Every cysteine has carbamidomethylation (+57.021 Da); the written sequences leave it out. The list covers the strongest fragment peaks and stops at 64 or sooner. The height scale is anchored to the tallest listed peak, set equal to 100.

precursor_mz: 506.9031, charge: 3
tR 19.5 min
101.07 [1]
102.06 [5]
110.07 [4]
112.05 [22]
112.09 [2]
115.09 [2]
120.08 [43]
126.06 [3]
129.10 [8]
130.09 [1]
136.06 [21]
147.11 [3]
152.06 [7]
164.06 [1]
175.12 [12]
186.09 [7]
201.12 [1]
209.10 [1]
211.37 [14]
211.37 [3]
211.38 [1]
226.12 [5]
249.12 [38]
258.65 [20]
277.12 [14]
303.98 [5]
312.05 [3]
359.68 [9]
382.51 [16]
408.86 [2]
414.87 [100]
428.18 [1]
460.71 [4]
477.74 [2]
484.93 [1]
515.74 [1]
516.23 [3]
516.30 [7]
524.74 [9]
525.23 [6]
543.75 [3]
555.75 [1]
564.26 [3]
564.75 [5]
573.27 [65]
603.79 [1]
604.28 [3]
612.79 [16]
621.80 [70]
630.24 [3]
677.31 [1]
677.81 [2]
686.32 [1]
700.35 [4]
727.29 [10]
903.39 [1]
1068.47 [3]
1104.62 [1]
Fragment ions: 101.07 immonium Q; 102.06 immonium E; 112.09 immonium R-NH3; 120.08 immonium F; 175.12 y1; 226.12 int(PQ); 249.12 a2; 258.65 y4^2+; 277.12 b2; 359.68 y6^2+; 382.51 y10^3+; 414.87 y11^3+; 428.18 int(PQSD); 460.71 y8^2+; 515.74 y9-H2O^2+; 516.23 y9-NH3^2+; 516.30 y4; 524.74 y9^2+; 525.23 int(PPQSD); 564.26 y10-H2O^2+; 564.75 y10-NH3^2+; 573.27 y10^2+; 612.79 y11-H2O^2+; 621.80 y11^2+; 630.24 int(PQSDSD); 677.31 y12-H2O^2+; 677.81 y12-H2O^2+ 13C; 686.32 b6; 700.35 y6-H2O; 903.39 y8-NH3
ID: FEPPQSDSDGQRR
Certainty: 0.99
Calculated monoisotopic mass: 1517.6859 Da
Bonds covered: 8 of 12
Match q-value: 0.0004
Taxon: Mus musculus
Precursor neutral mass: 1517.687 Da
Residues the ladder does not order: F1-E2, S8-D9, G10-R12

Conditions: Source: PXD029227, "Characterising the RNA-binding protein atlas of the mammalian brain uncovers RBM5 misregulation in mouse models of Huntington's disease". Sample species: Mus musculus. Recorded for this sample: material: brain hemisphere dissociated cells; genotype: wild type (R6/2 littermate); treatment: UV cross-linked (254 nm); extract: oligo(dT) pull-down of RNA-bound peptides; method: Q Exactive HF, C18 nanoLC, DDA. Protease for the digest: trypsin. For these spectra the fragmentation method was HCD.